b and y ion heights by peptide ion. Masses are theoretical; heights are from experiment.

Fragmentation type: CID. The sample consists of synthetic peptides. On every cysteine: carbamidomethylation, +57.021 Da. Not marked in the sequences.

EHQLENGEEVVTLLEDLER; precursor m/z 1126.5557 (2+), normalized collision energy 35
	395.167	15 b3
	417.246	12 y3
	508.251	6 b4
	532.273	19 y4
	533.725	6 b9++
	583.260	2 b10++
	637.294	10 b5
	661.315	37 y5
	722.880	4 y12++
	739.860	2 b13++
	751.337	12 b6
	774.399	87 y6
	796.402	2 b14++
	808.358	6 b7
	860.923	4 b15++
	872.934	4 y15++
	887.483	31 y7
	918.437	8 b16++
	929.476	2 y16++
	937.401	12 b8
	974.979	8 b17++
	988.531	100 y8
	993.505	19 y17++
	1039.500	2 b18++
	1062.034	31 y18++
	1066.444	15 b9
	1087.599	90 y9
	1165.512	23 b10
	1186.668	37 y10
	1264.580	27 b11
	1315.710	42 y11
	1365.628	10 b12
	1444.753	12 y12
	1478.712	17 b13
	1501.774	31 y13
	1591.796	13 b14
	1615.817	46 y14
	1720.839	10 b15
	1744.860	31 y15
	1835.866	6 b16
	1857.944	23 y16
	1948.950	4 b17
	1986.003	10 y17

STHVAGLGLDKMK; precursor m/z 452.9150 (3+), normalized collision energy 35
	147.113	6 y1
	189.087	8 b2
	203.628	10 y3++
	248.629	1 b5++
	261.141	5 y4++
	278.153	6 y2
	317.683	10 y5++
	326.146	10 b3
	333.682	3 b7++
	346.194	42 y6++
	362.193	5 b8++
	402.736	8 y7++
	406.248	11 y3
	418.735	6 b9++
	425.214	17 b4
	431.247	20 y8++
	466.765	15 y9++
	476.248	7 b10++
	496.251	8 b5
	516.299	47 y10++
	521.275	47 y4
	540.296	6 b11++
	553.273	17 b6
	584.829	100 y11++
	605.816	15 b12++
	634.359	14 y5
	635.353	9 y12++
	666.357	15 b7
	691.381	35 y6
	723.378	22 b8
	804.465	2 y7
	836.462	2 b9
	861.486	2 y8
	932.523	5 y9
	951.489	3 b10

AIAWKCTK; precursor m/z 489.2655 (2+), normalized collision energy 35
	147.113	5 y1
	185.128	23 b2
	256.166	12 b3
	361.686	8 y5++
	365.689	2 b6++
	397.205	91 y6++
	408.191	19 y3
	416.213	21 b7++
	442.245	8 b4
	453.747	20 y7++
	536.286	31 y4
	570.340	3 b5
	722.365	45 y5
	730.370	3 b6
	793.403	100 y6
	831.418	21 b7

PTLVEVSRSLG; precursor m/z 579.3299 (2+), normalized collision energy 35
	189.123	2 y2
	199.108	7 b2
	260.148	1 y5++
	276.155	4 y3
	309.682	5 y6++
	312.192	15 b3
	374.203	1 y7++
	411.260	22 b4
	423.738	3 y8++
	432.257	14 y4
	441.756	16 b8++
	480.280	5 y9++
	485.272	68 b9++
	519.289	57 y5
	530.803	9 y10++
	540.303	29 b5
	541.814	100 b10++
	618.357	35 y6
	639.371	20 b6
	726.403	19 b7
	747.400	82 y7
	846.468	43 y8
	882.504	14 b8
	959.552	33 y9
	969.536	24 b9
	1060.600	6 y10

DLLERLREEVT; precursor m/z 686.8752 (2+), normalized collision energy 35
	229.118	3 b2
	342.202	3 b3
	448.769	6 b7++
	451.756	15 y7++
	513.291	11 b8++
	516.278	1 y8++
	572.820	4 y9++
	577.812	30 b9++
	627.346	23 b5
	629.362	100 y10++
	633.320	4 y5
	740.430	1 b6
	746.404	5 y6
	896.531	1 b7

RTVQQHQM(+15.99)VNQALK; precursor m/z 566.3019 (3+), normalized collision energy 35
	260.197	7 y2
	357.224	3 b3
	375.704	17 b6++
	439.733	53 b7++
	459.293	3 y4
	474.253	10 y8++
	485.283	10 b4
	513.251	30 b8++
	542.782	13 y9++
	573.336	7 y5
	613.342	23 b5
	619.807	13 b10++
	672.404	13 y6
	683.836	53 b11++
	719.354	100 b12++
	720.375	17 y12++
	750.401	30 b6
	770.899	7 y13++
	775.896	43 b13++
	819.439	27 y7
	947.498	10 y8

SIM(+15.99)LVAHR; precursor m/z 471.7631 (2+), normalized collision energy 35
	175.119	10 y1
	201.123	10 b2
	312.178	16 y2
	348.159	20 b3
	371.705	100 y6++
	383.215	62 y3
	384.707	12 b7++
	428.247	6 y7++
	461.243	14 b4
	482.283	44 y4
	560.311	8 b5
	595.367	46 y5
	631.348	4 b6
	742.403	44 y6
	768.407	8 b7

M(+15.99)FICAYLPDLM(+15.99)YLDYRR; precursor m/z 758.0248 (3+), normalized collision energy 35
	295.111	5 b2
	408.195	12 b3
	494.283	2 y3
	568.226	2 b4
	573.292	4 y8++
	639.263	2 b5
	679.332	13 y10++
	722.394	1 y5
	735.874	9 y11++
	802.326	1 b6
	817.406	17 y12++
	852.924	24 y13++
	915.410	2 b7
	932.940	100 y14++
	989.482	51 y15++
	1063.016	5 y16++
	1145.577	1 y8

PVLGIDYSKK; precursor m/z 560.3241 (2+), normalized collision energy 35
	197.128	21 b2
	275.208	2 y2
	310.213	10 b3
	362.240	2 y3
	367.234	7 b4
	462.263	21 y8++
	480.318	7 b5
	487.271	1 b9++
	511.798	11 y9++
	525.303	22 y4
	595.345	15 b6
	640.330	16 y5
	753.414	11 y6
	758.408	2 b7
	810.436	55 y7
	845.440	4 b8
	923.520	100 y8
	973.535	15 b9
	1022.588	6 y9

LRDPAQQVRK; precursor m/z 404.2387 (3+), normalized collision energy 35
	147.113	2 y1
	241.640	3 b4++
	265.674	2 y4++
	270.192	2 b2
	277.158	9 b5++
	303.214	7 y2
	329.703	6 y5++
	341.188	16 b6++
	365.222	4 y6++
	385.219	97 b3
	413.748	100 y7++
	454.751	2 b8++
	471.262	5 y8++
	482.272	11 b4
	530.341	34 y4
	532.802	16 b9++
	553.309	23 b5
	658.399	14 y5
	681.368	5 b6
	729.437	3 y6

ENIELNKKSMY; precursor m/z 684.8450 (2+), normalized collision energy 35
	244.093	34 b2
	313.122	28 y2
	357.177	28 b3
	385.697	2 y6++
	400.154	10 y3
	442.239	13 y7++
	485.272	12 b8++
	486.219	23 b4
	506.760	23 y8++
	528.249	68 y4
	563.302	69 y9++
	594.308	80 b10++
	599.304	12 b5
	620.324	78 y10++
	656.344	39 y5
	713.346	9 b6
	770.387	85 y6
	841.441	11 b7
	883.471	100 y7
	969.536	60 b8
	1012.513	84 y8
	1056.568	20 b9
	1125.597	18 y9
	1187.609	4 b10

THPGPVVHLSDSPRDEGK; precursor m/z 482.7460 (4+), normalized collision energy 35
	167.092	1 y3++
	204.134	2 y2
	239.114	14 b2
	333.177	1 y3
	394.698	7 y7++
	413.222	1 b8++
	414.202	2 y11+++
	513.280	6 b10++
	531.606	2 y15+++
	532.602	2 b15+++
	552.270	3 y10++
	563.957	100 y16+++
	570.793	3 b11++
	575.617	4 b16+++
	620.799	2 y11++
	670.334	2 y12++
	768.394	2 y14++
	796.905	2 y15++

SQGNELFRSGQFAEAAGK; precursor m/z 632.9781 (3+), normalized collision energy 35
	216.098	5 b2
	346.208	2 y4
	347.182	1 y7++
	475.251	2 y5
	510.249	1 b9++
	516.205	3 b5
	538.760	2 b10++
	546.288	6 y6
	561.289	9 y11++
	602.789	4 b11++
	676.323	2 b12++
	691.365	14 y13++
	693.357	8 y7
	711.842	2 b13++
	755.886	7 y14++
	776.357	2 b7
	812.908	8 y15++
	841.418	100 y16++
	847.400	1 b16++
	878.437	2 y9
	965.469	2 y10